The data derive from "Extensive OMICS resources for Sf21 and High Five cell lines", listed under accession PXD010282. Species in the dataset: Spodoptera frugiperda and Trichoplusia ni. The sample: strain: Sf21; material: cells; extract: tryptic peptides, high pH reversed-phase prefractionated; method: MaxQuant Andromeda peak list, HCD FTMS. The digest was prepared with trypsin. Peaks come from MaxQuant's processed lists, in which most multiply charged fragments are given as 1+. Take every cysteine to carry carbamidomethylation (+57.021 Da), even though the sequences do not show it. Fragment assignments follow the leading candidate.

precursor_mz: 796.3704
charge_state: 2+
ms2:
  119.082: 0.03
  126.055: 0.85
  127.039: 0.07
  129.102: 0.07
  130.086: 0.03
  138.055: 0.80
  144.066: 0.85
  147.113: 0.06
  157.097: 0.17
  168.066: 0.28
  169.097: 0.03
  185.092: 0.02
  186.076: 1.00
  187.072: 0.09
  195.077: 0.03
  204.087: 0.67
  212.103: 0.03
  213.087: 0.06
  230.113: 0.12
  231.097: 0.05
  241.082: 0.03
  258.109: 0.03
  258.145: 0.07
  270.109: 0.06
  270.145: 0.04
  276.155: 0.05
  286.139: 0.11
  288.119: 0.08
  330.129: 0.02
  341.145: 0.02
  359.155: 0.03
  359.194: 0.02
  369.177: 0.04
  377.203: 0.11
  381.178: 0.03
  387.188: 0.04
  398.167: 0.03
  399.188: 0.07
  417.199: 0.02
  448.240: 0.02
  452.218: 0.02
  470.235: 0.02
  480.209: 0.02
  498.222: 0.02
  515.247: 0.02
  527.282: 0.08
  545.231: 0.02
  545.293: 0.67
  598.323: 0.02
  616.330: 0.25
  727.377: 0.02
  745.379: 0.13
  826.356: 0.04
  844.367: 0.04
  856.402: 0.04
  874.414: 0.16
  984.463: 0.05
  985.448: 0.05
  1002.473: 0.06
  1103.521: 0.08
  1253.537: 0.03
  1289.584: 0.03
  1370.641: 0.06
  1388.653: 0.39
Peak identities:
m/z 129.102: a2
m/z 130.086: y1-NH3
m/z 138.055: HexNAc fragment
m/z 144.066: HexNAc fragment
m/z 147.113: y1
m/z 157.097: b2
m/z 168.066: HexNAc-2H2O
m/z 169.097: int AP
m/z 186.076: HexNAc-H2O
m/z 187.072: int GE
m/z 204.087: HexNAc
m/z 212.103: int TQ-H2O
m/z 213.087: int ET-H2O
m/z 230.113: int TQ
m/z 231.097: int ET
m/z 258.109: int QE
m/z 258.145: a3
m/z 270.109: int GET-H2O
m/z 270.145: int PAT
m/z 276.155: y2
m/z 286.139: b3
m/z 288.119: int GET
m/z 330.129: int EEA
m/z 341.145: int ETQ-H2O
m/z 359.155: int ETQ
m/z 359.194: y3-H2O
m/z 369.177: b4-H2O
m/z 377.203: y3
m/z 387.188: b4
m/z 399.188: int PATE
m/z 448.240: y4
m/z 498.222: b5-NH3
m/z 515.247: b5
m/z 527.282: y5-H2O
m/z 545.293: y5
m/z 598.323: y6-H2O
m/z 616.330: y6
m/z 745.379: y7
m/z 826.356: b8-H2O
m/z 844.367: b8
m/z 856.402: y8-H2O
m/z 874.414: y8
m/z 984.463: y9-H2O
m/z 985.448: y9-NH3
m/z 1002.473: y9
m/z 1103.521: y10
m/z 1289.584: y12
m/z 1388.653: Y0
Possible sequences:
1) VGETQEEAPATEK and O-linked sugar of composition HexNAc1 (+203.079 Da), position not fixed by the fragments	fairly confident, 90%
Measured neutral mass: 1590.726 Da